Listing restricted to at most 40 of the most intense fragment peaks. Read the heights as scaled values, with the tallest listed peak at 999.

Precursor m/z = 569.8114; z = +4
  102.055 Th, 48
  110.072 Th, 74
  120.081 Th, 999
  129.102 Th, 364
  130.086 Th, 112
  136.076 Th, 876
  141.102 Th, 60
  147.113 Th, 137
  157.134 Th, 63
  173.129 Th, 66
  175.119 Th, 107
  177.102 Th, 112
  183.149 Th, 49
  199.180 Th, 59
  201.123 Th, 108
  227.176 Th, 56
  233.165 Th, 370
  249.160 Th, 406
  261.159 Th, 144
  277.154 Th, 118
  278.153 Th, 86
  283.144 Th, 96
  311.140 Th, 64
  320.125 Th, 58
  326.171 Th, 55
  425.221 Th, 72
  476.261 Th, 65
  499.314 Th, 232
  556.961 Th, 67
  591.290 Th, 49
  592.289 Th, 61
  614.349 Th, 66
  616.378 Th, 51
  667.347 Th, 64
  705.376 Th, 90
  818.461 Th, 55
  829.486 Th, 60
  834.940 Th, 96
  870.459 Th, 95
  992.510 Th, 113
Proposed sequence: LYFIAPSGHGLKPLDIEFMK
Probability: 0.90
Modified residues: none
Intensity explained: 77%
Bond coverage: 8 of 19
Source protein: Septin-7 (SEPTIN7, Q16181)
Position in protein: 162-181
Taxon: Homo sapiens
Neutral mass: 2275.216 Da
Labelled peaks: Imm-E (102.055); Imm-H (110.072); Imm-F (120.081); y1-H2O (129.102); y1-NH3 (130.086); Imm-Y (136.076); y1 (147.113); FI-CO internal (233.165); a2 (249.160); FI internal (261.159); b2 (277.154); y2 (278.153); YF-CO internal (283.144); YF internal (311.140); PLD internal (326.171); y3 (425.221); y15+++ (556.961); y5 (667.347); y12-H2O++ (705.376); y15++ (834.940); y16++ (870.459); y8 (992.510)

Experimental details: In terms of species, the sample is from Homo sapiens. The sample: material: peripheral blood mononuclear cells; treatment: untreated control; extract: nuclear proteins; method: Q Exactive LC-MS/MS. Fragmentation: HCD.